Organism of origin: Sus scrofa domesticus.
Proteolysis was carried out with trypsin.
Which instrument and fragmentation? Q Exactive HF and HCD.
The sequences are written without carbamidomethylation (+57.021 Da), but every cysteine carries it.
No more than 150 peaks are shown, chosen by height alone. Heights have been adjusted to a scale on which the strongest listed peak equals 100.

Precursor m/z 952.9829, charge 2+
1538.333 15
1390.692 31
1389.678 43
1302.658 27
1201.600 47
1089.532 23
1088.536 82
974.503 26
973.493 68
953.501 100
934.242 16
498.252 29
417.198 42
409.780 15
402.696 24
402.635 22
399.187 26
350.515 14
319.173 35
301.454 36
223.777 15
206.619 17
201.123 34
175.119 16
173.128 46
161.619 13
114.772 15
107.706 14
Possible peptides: {"TVTDVSTIDGNAAELVSGR": "99%"}
Modified residues: none; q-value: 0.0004
Fragment annotation:
  173.128 a2
  175.119 y1
  201.123 b2
  319.173 y3
  399.187 b4-H2O
  417.198 b4
  498.252 b5-H2O
  973.493 y10
  974.503 y10 iso1
  1088.536 y11
  1089.532 y11 iso1
  1201.600 y12
  1302.658 y13
  1389.678 y14
  1390.692 y14 iso1